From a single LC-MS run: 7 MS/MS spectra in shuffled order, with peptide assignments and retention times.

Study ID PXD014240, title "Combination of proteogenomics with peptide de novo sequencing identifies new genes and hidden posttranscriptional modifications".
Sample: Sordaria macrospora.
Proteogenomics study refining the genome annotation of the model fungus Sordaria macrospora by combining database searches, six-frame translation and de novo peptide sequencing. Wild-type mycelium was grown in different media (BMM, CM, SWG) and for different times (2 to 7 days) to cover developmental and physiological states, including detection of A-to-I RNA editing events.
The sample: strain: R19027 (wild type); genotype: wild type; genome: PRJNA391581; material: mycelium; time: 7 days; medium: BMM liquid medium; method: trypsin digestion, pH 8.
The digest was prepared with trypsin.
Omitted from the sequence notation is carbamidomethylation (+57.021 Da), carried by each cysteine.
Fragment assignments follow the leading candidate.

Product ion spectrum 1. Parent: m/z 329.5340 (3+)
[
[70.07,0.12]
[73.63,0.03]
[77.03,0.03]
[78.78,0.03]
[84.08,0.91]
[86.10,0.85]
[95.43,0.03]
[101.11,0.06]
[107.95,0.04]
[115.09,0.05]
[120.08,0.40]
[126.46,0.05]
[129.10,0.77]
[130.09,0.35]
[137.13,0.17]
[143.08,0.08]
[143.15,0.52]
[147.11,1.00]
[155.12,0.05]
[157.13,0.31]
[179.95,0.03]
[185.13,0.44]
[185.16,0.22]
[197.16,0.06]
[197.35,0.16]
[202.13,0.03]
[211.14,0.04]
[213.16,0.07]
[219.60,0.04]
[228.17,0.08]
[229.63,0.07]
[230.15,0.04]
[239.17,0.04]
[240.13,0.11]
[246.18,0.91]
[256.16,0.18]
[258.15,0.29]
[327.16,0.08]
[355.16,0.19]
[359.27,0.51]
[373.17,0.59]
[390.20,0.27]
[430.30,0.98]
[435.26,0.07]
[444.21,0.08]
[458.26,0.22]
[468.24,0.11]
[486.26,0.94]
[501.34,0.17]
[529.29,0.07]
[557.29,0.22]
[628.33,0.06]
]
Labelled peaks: 147.11 [y(1)] | 430.30 [y(4)] | 486.26 [b(4)] | 246.18 [y(2)] | 84.08 [immonium K-NH3] | 86.10 [immonium L/I] | 129.10 [y(1)-H2O] | 373.17 [b(3)] | 359.27 [y(3)] | 185.13 [IA internal] | 130.09 [y(1)-NH3] | 157.13 [IA-CO internal] | 258.15 [b(2)] | 458.26 [a(4)] | 557.29 [b(5)] | 185.16 [LV-CO internal] | 355.16 [b(3)-H2O] | 256.16 [IAA internal] | 501.34 [y(5)] | 240.13 [b(2)-H2O] | 468.24 [b(4)-H2O] | 143.08 [AA internal] | 228.17 [y(2)-H2O] | 213.16 [LV internal] | 529.29 [a(5)] | 628.33 [b(6)] | 101.11 [a(1)] | 115.09 [AA-CO internal] | 230.15 [a(2)]
Possible identities:
#1 KEDIAALVK [0.99]
Eluted at 24.8 min

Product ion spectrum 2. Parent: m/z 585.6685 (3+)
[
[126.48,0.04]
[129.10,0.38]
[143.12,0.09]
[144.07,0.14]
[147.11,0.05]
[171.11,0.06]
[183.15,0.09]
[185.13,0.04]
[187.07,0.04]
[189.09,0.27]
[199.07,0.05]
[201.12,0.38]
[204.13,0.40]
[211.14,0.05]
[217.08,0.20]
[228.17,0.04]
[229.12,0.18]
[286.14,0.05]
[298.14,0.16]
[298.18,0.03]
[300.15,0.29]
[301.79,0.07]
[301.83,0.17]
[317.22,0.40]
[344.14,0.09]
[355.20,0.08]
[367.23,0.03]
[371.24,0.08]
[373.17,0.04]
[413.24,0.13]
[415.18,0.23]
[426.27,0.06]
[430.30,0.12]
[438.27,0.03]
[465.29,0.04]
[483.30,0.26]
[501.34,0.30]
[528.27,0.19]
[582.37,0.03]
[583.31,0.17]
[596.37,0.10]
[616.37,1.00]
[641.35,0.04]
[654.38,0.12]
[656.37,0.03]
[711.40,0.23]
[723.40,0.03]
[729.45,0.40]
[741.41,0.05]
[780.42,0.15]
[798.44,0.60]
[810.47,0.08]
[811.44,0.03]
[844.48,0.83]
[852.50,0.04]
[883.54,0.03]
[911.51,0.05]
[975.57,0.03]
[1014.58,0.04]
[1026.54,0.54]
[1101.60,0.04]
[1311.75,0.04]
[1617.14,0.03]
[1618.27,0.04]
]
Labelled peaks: 616.37 [y(6)] | 844.48 [y(8)] | 798.44 [b(8)] | 1026.54 [b(10)] | 204.13 [y(2)] | 317.22 [y(3)] | 729.45 [y(7)] | 129.10 [y(1)-H2O] | 201.12 [TV internal] | 501.34 [y(5)] | 300.15 [IDA internal] | 189.09 [a(2)] | 415.18 [DIDA internal] | 217.08 [b(2)] | 229.12 [LD internal] | 583.31 [PLSGLD internal] | 298.14 [b(3)-H2O] | 780.42 [b(8)-H2O] | 413.24 [IDAL internal] | 430.30 [y(4)] | 654.38 [b(6)] | 143.12 [GL-CO internal] | 183.15 [PL-CO internal] | 344.14 [DID internal] | 355.20 [PLSG internal] | 171.11 [GL internal] | 426.27 [TVKP internal] | 911.51 [b(9)] | 147.11 [y(1)] | 211.14 [PL internal] | 741.41 [b(7)] | 286.14 [GLD internal] | 199.07 [b(2)-H2O] | 1311.75 [y(13)] | 187.07 [DA internal] | 1101.60 [y(11)] | 1014.58 [y(10)] | 373.17 [SGLD internal] | 185.13 [AL internal] | 228.17 [VK internal] | 298.18 [PLS internal] | 656.37 [y(13)²⁺] | 723.40 [b(7)-H2O]
Possible identities:
#1 DTVKPLSGLDIDALLGK [0.99]
Eluted at 83.2 min

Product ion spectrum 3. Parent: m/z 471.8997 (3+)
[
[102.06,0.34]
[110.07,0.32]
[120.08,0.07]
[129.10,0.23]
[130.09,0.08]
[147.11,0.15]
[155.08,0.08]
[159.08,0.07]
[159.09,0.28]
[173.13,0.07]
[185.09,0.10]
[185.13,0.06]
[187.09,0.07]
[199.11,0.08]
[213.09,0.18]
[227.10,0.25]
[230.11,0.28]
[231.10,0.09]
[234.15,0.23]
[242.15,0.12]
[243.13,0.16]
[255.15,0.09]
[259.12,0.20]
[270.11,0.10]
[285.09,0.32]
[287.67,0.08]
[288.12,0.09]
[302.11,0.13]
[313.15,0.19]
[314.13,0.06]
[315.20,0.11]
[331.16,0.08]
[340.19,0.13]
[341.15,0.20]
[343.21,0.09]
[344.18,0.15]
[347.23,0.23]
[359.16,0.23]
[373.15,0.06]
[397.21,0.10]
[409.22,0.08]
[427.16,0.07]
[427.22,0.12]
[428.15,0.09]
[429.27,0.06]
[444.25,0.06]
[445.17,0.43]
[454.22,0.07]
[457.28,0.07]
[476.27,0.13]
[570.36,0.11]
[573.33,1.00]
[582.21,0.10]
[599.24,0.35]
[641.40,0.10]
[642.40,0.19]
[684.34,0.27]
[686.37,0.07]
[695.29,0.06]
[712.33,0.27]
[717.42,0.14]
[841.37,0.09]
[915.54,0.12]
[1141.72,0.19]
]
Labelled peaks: 573.33 [y(5)] | 445.17 [b(3)] | 599.24 [b(5)] | 102.06 [immonium E] | 110.07 [immonium H] | 712.33 [b(6)] | 234.15 [y(2)] | 347.23 [y(3)] | 129.10 [y(1)-H2O] | 147.11 [y(1)] | 340.19 [LEP internal] | 476.27 [y(4)] | 427.22 [PELS internal] | 397.21 [PGLE internal] | 841.37 [b(7)] | 130.09 [y(1)-NH3] | 427.16 [b(3)-H2O] | 120.08 [immonium F]
Possible identities:
#1 CFHPGLEPELSK [0.99]
Eluted at 33.6 min

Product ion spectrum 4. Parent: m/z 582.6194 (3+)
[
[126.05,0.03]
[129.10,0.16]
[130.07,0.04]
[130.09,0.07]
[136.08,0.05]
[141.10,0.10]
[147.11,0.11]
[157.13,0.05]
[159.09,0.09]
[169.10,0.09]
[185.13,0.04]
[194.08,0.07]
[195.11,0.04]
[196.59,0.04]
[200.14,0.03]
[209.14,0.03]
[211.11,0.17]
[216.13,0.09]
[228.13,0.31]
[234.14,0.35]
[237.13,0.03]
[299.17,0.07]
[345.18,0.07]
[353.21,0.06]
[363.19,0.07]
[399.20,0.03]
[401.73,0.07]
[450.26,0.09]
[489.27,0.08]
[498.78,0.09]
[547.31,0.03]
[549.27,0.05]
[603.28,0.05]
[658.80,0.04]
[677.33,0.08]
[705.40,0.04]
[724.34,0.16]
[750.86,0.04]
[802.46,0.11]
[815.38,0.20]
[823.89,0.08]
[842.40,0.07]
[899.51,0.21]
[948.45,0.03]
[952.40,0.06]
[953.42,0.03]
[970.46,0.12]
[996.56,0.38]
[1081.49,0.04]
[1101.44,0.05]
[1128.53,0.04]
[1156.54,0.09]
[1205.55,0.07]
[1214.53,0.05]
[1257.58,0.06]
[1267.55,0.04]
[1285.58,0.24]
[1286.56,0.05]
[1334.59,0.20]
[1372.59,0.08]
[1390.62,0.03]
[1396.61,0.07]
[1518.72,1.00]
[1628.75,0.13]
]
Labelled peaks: 1518.72 [y(12)] | 234.14 [y(2)] | 228.13 [b(2)] | 1334.59 [y(10)] | 815.38 [y(13)-NH3²⁺] | 211.11 [b(2)-NH3] | 724.34 [y(11)²⁺] | 129.10 [y(1)-H2O] | 1628.75 [y(13)-H2O] | 147.11 [y(1)] | 216.13 [y(2)-H2O] | 159.09 [immonium W] | 823.89 [y(13)²⁺] | 677.33 [y(5)] | 345.18 [y(3)-H2O] | 363.19 [y(3)] | 130.09 [y(1)-NH3] | 299.17 [b(3)] | 1205.55 [y(9)] | 603.28 [y(9)²⁺] | 157.13 [AL-CO internal] | 549.27 [y(4)] | 658.80 [y(10)-H2O²⁺] | 750.86 [y(12)-H2O²⁺] | 185.13 [AL internal] | 948.45 [y(7)] | 200.14 [a(2)]
Possible identities:
#1 VQALEQERDQWESK [0.99]
Further peaks fit a co-eluting peptide: APPPPPPAAPPR (2+), giving 169.10 [b(2)] | 705.40 [y(7)] | 802.46 [y(8)] | 899.51 [y(9)] | 996.56 [y(10)]
Eluted at 25.6 min

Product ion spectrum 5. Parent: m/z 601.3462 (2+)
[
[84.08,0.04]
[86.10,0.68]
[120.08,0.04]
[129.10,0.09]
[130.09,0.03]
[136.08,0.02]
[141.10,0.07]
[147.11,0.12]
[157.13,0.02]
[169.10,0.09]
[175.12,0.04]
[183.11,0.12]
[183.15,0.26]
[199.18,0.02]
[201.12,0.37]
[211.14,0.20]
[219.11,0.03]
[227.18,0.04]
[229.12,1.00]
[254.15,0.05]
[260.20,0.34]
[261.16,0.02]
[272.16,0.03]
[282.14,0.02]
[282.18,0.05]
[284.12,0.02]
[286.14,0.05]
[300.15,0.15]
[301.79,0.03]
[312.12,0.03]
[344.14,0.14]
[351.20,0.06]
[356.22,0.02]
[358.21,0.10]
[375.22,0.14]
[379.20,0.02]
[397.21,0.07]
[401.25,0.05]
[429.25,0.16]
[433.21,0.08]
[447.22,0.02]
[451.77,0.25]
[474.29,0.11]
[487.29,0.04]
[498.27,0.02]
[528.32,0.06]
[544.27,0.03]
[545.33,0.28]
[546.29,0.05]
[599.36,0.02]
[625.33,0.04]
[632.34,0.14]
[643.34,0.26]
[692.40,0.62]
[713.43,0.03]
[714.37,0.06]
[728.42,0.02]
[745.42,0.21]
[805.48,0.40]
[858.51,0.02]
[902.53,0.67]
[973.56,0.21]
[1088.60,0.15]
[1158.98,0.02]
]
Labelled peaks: 229.12 [b(2)] | 86.10 [immonium L/I] | 902.53 [y(8)] | 692.40 [y(6)] | 805.48 [y(7)] | 201.12 [a(2)] | 260.20 [y(2)] | 545.33 [y(5)] | 183.15 [PL-CO internal] | 643.34 [PLFAVD internal] | 451.77 [y(8)²⁺] | 973.56 [y(9)] | 211.14 [PL internal] | 429.25 [APLF internal] | 1088.60 [y(10)] | 300.15 [b(3)] | 375.22 [y(3)] | 147.11 [y(1)] | 474.29 [y(4)] | 358.21 [PLF internal] | 169.10 [AP internal] | 129.10 [y(1)-H2O] | 433.21 [FAVD internal] | 141.10 [AP-CO internal] | 397.21 [b(4)] | 528.32 [PLFAV internal] | 286.14 [AVD internal] | 282.18 [APL internal] | 487.29 [y(9)²⁺] | 84.08 [immonium K-NH3] | 120.08 [immonium F] | 130.09 [y(1)-NH3] | 272.16 [a(3)] | 219.11 [FA internal] | 379.20 [b(4)-H2O] | 284.12 [DAP internal] | 282.14 [b(3)-H2O] | 261.16 [LF internal]
Possible identities:
#1 LDAPLFAVDLK [0.99]
Eluted at 76.0 min

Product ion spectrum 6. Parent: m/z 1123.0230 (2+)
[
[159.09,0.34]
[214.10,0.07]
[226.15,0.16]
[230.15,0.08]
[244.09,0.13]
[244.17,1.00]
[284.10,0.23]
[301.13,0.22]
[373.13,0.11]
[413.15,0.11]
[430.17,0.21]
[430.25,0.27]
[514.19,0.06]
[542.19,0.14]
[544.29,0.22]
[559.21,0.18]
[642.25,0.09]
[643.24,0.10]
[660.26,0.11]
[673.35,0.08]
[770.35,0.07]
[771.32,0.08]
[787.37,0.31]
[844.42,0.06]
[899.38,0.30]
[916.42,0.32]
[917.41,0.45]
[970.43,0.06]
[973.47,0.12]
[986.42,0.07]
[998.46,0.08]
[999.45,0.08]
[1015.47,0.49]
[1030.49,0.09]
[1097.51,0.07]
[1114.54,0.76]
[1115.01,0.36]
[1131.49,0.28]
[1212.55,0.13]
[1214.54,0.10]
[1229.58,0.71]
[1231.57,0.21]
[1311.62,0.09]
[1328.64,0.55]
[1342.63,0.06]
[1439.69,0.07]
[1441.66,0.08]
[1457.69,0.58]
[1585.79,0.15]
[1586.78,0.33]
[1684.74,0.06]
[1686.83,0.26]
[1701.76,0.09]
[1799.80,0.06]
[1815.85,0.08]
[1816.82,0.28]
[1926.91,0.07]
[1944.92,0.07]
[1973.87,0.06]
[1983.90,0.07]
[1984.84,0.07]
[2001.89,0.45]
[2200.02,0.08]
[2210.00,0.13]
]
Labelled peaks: 244.17 [y(2)] | 1114.54 [y(9)] | 1229.58 [y(10)] | 1457.69 [y(12)] | 1328.64 [y(11)] | 1015.47 [y(8)] | 2001.89 [b(16)] | 917.41 [b(7)] | 916.42 [y(7)] | 787.37 [y(6)] | 899.38 [b(7)-H2O] | 1131.49 [b(9)] | 430.25 [y(3)] | 1686.83 [y(14)] | 284.10 [b(2)-NH3] | 301.13 [b(2)] | 544.29 [y(4)] | 430.17 [b(3)] | 559.21 [b(4)] | 226.15 [y(2)-H2O] | 1585.79 [y(13)] | 542.19 [b(4)-NH3] | 1212.55 [b(10)-H2O] | 244.09 [NE internal] | 413.15 [b(3)-NH3] | 373.13 [NEE internal] | 660.26 [b(5)] | 643.24 [b(5)-NH3] | 1701.76 [b(14)] | 1311.62 [b(11)-H2O] | 642.25 [b(5)-H2O] | 1815.85 [y(15)] | 1441.66 [b(12)-NH3] | 998.46 [b(8)-H2O] | 999.45 [b(8)-NH3] | 230.15 [TK internal] | 771.32 [b(6)-NH3] | 1439.69 [y(12)-H2O] | 770.35 [b(6)-H2O] | 1983.90 [b(16)-H2O] | 1944.92 [y(16)] | 1984.84 [b(16)-NH3] | 1926.91 [y(16)-H2O] | 1097.51 [y(9)-NH3] | 1684.74 [b(14)-NH3]
Possible identities:
#1 WNEETKEVDVVENENWPK [0.99]
Eluted at 48.4 min

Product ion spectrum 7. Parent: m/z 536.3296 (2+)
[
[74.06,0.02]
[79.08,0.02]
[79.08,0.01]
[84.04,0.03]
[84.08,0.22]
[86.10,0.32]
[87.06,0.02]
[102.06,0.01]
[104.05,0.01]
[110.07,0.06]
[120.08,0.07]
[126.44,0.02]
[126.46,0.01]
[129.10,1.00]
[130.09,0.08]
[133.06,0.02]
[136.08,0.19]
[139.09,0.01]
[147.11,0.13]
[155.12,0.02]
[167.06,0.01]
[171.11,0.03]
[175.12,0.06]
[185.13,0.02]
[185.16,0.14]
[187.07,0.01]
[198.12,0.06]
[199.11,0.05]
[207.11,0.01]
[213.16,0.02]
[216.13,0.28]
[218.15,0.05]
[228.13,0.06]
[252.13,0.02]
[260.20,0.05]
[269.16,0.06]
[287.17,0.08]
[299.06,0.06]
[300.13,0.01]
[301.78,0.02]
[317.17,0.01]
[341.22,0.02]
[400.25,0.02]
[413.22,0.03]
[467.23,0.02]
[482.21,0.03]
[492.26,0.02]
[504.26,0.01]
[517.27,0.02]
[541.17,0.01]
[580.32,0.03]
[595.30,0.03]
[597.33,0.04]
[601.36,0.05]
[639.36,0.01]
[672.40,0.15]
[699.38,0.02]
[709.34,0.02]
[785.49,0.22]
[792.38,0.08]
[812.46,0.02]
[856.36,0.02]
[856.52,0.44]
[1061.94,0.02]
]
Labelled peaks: 129.10 [y(1)-H2O] | 856.52 [y(8)] | 86.10 [immonium L/I] | 216.13 [b(2)] | 84.08 [immonium K-NH3] | 785.49 [y(7)] | 672.40 [y(6)] | 147.11 [y(1)] | 287.17 [b(3)] | 130.09 [y(1)-NH3] | 198.12 [b(2)-H2O] | 269.16 [b(3)-H2O] | 228.13 [NI internal] | 601.36 [y(5)] | 260.20 [y(2)] | 199.11 [b(2)-NH3] | 413.22 [LANN internal] | 400.25 [b(4)] | 812.46 [b(8)] | 341.22 [NIL internal] | 185.13 [AL internal] | 699.38 [b(7)] | 87.06 [immonium N] | 300.13 [ANN internal]
Possible identities:
#1 SKALANNILK [0.99]
Eluted at 15.2 min